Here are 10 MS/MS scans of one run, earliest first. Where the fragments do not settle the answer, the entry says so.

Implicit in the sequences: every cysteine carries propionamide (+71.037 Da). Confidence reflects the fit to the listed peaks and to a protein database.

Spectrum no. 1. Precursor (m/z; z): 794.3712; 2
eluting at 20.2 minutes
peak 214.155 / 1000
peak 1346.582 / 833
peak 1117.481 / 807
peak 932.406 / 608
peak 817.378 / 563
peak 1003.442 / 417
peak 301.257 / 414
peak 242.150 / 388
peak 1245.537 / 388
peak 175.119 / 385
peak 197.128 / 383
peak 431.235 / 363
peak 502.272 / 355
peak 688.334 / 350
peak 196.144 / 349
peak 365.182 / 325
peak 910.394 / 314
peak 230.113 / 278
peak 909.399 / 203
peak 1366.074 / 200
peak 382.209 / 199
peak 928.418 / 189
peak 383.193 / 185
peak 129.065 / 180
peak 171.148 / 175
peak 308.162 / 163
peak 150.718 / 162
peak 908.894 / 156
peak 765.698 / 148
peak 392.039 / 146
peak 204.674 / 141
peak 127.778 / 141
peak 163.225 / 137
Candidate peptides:
1) QITGANADEGEAGAQR, 99%
Modified residues: none
Intensity explained: 66%
Cleavages seen: 10 of 15
From protein: PARP-type domain-containing protein (PANT1444_LOCUS14301, A0A7S0EYB3)
Marked peaks:
ion	m/z
int. GA	129.065
y1	175.119
a2	214.155
int. TGA	230.113
b2	242.150
b4-H2O	382.209
b4-NH3	383.193
y4	431.235
y5	502.272
y7	688.334
y8	817.378
y9	932.406
y10	1003.442
y11	1117.481
y13	1245.537
y14	1346.582

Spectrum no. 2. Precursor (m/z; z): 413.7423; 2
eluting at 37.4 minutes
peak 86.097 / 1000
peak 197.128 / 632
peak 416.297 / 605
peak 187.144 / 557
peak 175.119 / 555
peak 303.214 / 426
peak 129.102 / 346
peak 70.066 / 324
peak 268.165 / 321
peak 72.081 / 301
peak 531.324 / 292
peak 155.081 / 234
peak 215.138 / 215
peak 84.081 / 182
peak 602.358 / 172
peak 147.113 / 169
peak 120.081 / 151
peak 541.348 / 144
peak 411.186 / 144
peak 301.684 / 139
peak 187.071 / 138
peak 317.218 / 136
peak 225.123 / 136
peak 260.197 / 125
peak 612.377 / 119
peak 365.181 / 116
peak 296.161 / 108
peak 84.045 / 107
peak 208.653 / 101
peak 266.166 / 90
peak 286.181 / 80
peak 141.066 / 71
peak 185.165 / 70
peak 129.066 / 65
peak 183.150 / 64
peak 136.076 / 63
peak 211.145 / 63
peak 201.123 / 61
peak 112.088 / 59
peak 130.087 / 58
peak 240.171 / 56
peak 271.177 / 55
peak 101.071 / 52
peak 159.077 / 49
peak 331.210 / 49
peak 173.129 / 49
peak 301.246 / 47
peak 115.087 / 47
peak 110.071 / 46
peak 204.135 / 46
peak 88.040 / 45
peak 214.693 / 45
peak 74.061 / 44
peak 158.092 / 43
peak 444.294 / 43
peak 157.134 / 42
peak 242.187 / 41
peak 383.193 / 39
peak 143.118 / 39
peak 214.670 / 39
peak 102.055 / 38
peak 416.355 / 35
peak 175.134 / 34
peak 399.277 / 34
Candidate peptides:
1) (pyro)-QLADIKR, 25%
2) (pyro)-QALDIKR, 15%
3) another sequence or form, 60%
The order of two neighbouring residues is in doubt.
Marked peaks (top candidate):
ion	m/z
a1	84.045
imm K-NH3	84.081
imm L/I	86.097
imm D	88.040
imm Q	101.071
imm R-NH3	112.088
y1-NH3	158.092
int. AD-CO	159.077
y1	175.119
int. AD	187.071
a2	197.128
b2	225.123
int. IK	242.187
y4^2	266.166
a3	268.165
b3	296.161
y5^2	301.684
y2	303.214
a4	383.193
b4	411.186
y3	416.297
y4	531.324
y5	602.358

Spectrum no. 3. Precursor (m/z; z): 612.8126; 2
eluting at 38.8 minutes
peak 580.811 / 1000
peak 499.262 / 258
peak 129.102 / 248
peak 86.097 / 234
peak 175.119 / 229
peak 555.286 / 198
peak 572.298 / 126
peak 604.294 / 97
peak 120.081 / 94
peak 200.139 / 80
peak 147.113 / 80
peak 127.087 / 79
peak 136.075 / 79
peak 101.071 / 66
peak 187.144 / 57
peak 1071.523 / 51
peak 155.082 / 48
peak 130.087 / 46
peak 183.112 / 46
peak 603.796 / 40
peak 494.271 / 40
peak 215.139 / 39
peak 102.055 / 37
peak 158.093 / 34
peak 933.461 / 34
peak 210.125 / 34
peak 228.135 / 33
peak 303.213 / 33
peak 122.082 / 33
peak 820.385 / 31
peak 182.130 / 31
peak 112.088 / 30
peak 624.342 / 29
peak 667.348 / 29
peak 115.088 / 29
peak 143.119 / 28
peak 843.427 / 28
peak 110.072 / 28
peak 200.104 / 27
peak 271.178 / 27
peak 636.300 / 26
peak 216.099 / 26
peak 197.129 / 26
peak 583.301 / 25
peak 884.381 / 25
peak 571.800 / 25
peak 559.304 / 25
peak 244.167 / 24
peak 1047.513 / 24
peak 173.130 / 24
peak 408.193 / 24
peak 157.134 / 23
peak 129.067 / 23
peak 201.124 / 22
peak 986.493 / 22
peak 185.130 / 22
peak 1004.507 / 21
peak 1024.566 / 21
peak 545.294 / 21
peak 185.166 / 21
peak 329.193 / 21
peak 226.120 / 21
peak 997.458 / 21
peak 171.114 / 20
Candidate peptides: unassigned

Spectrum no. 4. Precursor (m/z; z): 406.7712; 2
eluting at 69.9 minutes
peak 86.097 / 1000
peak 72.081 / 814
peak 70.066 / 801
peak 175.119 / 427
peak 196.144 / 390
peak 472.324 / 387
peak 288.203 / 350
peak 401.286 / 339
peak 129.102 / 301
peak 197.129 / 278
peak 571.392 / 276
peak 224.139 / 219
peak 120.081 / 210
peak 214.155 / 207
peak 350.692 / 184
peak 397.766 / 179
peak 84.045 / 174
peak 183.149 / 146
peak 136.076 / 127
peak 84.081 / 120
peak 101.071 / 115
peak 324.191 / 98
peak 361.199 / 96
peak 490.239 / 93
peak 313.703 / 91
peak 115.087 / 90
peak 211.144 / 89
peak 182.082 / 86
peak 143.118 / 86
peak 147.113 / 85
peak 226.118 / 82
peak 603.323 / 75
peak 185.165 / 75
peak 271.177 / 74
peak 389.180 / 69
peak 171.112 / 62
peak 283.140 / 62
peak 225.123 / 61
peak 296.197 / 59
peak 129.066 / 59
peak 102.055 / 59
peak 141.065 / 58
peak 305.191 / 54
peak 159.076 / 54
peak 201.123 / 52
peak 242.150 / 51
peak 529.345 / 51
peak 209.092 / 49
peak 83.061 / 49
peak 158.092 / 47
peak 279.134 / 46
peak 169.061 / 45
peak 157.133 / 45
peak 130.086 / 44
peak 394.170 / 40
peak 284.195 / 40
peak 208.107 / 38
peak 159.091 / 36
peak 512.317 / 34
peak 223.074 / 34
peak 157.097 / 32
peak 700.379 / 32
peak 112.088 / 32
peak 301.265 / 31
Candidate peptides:
1) AGLVALLR, 90%
Modified residues: none
Intensity explained: 50%
Cleavages seen: 6 of 7
From protein: Uncharacterized protein (PANT1444_LOCUS14676, A0A7S0EZ60)
Marked peaks:
ion	m/z
imm V	72.081
imm L/I	86.097
a2	101.071
imm R-NH3	112.088
b2	129.066
int. GL-CO	143.118
y1-NH3	158.092
int. GL	171.112
y1	175.119
a3	214.155
b3-H2O	224.139
b3	242.150
y2-NH3	271.177
int. LVA	284.195
y2	288.203
prec-H2O^2	397.766
y3	401.286
y4	472.324
y5	571.392

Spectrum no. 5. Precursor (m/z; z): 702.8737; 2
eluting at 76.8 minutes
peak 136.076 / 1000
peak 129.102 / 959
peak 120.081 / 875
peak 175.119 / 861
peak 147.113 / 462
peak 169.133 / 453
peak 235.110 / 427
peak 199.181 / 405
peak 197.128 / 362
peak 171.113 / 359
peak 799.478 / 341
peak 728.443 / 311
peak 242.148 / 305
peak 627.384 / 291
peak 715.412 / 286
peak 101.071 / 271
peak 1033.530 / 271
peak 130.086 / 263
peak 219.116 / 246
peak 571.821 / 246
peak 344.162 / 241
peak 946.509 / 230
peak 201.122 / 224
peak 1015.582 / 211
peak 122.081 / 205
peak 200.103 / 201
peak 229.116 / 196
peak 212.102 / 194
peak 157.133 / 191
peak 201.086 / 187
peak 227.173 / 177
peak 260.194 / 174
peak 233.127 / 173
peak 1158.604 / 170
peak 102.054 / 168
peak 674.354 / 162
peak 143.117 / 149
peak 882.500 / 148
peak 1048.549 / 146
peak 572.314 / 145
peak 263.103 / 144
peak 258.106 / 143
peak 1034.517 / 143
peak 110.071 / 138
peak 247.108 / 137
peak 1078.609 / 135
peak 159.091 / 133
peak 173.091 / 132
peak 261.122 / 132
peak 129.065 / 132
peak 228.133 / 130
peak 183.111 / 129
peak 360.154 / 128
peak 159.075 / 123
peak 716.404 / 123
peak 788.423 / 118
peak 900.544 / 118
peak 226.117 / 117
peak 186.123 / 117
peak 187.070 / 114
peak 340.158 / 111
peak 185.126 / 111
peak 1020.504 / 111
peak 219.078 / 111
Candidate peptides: unassigned

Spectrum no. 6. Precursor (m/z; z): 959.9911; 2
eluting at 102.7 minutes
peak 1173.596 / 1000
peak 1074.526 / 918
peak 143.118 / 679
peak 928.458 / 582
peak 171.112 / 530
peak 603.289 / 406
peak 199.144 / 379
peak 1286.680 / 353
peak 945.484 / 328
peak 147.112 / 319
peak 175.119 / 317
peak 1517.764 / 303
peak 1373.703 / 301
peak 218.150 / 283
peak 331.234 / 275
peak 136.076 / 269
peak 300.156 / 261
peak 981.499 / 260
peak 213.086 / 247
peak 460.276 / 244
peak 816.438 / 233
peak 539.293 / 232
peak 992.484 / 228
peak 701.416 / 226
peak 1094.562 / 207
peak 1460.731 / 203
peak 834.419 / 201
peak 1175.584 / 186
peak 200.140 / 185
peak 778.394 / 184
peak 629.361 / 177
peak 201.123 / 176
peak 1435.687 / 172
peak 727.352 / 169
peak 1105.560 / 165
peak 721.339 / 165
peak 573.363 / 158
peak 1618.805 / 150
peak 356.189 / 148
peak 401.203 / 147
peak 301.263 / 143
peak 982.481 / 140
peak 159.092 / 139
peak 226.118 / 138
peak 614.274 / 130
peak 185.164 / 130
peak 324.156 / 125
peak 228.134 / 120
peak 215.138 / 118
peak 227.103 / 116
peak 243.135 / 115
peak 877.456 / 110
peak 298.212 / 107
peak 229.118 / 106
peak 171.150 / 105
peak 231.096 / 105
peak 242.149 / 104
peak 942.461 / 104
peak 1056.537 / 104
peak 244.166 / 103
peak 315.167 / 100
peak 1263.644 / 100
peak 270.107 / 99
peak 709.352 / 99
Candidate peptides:
1) VVVWGDSAIDVSSATVEGK, 90%
Modified residues: none
Intensity explained: 15%
Cleavages seen: 9 of 18
From protein: Lactate/malate dehydrogenase C-terminal domain-containing protein (PANT1444_LOCUS18925, A0A7S0NDM3)
Marked peaks:
ion	m/z
y1	147.112
imm W	159.092
a2	171.150
b2	199.144
b3	298.212
y3-H2O	315.167
y15-H2O^2	709.352
y8	778.394
y9	877.456
y10	992.484
y11	1105.560
y13	1263.644
y15	1435.687
Likely co-fragmented peptide: GLETGSSLVEEDQLELAK/2 at m/z 959.49, with b2 171.112, y2 218.150, b3 300.156, y3 331.234, b4 401.203, y4 460.276, y5 573.363, y6 701.416, y8 945.484, y9 1074.526, y10 1173.596, y11 1286.680, y14 1517.764, y15 1618.805

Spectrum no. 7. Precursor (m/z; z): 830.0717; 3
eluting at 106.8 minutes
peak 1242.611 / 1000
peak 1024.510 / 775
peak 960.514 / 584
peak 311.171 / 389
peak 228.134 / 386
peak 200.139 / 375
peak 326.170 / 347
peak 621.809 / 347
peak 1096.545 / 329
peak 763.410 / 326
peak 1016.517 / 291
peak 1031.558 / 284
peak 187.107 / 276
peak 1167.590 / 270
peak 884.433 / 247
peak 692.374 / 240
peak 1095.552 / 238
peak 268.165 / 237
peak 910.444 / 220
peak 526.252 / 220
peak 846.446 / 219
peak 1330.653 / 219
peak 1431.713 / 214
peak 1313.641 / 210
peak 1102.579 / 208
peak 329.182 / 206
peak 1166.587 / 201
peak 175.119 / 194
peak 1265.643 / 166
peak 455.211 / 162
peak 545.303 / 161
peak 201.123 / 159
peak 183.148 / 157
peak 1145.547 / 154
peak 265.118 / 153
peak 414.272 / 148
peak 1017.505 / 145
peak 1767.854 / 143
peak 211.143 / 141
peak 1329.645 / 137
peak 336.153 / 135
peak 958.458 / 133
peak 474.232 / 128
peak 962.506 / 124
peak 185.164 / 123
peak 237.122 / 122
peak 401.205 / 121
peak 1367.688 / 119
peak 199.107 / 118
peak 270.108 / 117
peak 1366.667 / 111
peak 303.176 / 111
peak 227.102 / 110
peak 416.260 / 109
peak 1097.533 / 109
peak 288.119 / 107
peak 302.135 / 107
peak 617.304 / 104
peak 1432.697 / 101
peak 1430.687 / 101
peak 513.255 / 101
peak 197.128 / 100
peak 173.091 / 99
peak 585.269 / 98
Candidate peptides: not identified

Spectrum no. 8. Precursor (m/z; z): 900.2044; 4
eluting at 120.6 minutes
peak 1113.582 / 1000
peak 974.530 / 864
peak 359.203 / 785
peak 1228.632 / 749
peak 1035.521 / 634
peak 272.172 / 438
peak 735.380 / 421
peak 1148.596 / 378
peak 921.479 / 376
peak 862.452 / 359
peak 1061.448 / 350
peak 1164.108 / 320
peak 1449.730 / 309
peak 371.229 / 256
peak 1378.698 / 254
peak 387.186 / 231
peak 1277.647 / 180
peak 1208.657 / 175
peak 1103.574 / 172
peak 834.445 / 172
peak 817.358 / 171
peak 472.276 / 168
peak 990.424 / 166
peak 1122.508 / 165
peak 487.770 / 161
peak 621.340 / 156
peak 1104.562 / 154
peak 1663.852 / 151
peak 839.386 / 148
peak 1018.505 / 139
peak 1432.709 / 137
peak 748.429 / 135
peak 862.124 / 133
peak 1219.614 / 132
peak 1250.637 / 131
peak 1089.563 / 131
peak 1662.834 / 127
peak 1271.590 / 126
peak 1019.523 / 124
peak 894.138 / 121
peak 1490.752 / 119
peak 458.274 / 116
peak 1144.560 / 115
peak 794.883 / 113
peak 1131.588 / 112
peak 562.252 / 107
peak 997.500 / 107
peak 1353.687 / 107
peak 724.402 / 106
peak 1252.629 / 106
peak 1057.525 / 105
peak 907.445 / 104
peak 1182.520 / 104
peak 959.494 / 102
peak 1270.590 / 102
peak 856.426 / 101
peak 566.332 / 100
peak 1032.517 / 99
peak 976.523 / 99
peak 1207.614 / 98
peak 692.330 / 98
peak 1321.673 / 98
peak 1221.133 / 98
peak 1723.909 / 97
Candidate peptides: none found

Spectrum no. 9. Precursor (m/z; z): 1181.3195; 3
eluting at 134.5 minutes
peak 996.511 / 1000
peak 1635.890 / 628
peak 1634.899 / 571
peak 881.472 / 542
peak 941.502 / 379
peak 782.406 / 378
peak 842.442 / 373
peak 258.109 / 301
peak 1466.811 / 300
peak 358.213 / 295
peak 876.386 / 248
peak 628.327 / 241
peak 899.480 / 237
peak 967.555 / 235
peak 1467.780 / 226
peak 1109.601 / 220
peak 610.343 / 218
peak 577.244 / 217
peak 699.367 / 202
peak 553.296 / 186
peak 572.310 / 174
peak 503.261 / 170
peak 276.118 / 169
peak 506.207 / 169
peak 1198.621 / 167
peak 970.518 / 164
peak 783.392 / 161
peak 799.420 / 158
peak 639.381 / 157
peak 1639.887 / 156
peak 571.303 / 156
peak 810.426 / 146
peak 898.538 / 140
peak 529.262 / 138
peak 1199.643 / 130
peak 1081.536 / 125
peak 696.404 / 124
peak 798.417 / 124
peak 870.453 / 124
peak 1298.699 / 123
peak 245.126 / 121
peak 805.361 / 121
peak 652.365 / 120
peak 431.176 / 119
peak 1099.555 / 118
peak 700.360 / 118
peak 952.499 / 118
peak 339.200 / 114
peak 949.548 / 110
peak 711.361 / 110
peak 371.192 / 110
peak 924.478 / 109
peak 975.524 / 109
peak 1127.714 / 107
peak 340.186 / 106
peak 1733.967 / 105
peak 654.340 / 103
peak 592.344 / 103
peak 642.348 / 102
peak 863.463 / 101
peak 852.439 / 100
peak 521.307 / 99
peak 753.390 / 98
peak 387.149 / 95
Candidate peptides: none found

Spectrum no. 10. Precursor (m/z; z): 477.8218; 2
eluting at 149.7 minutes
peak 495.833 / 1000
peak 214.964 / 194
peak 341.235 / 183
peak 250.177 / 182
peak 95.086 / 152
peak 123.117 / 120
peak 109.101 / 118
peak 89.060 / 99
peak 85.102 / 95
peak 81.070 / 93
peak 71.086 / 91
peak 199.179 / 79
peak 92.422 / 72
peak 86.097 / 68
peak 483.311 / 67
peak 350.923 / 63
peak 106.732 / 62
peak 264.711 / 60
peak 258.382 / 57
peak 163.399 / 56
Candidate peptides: no reliable match

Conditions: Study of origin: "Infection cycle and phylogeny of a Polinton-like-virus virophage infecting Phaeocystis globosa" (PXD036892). Sample conditions: method: Q Exactive HF. The enzyme used for digestion was trypsin. The experiment used HCD for fragmentation.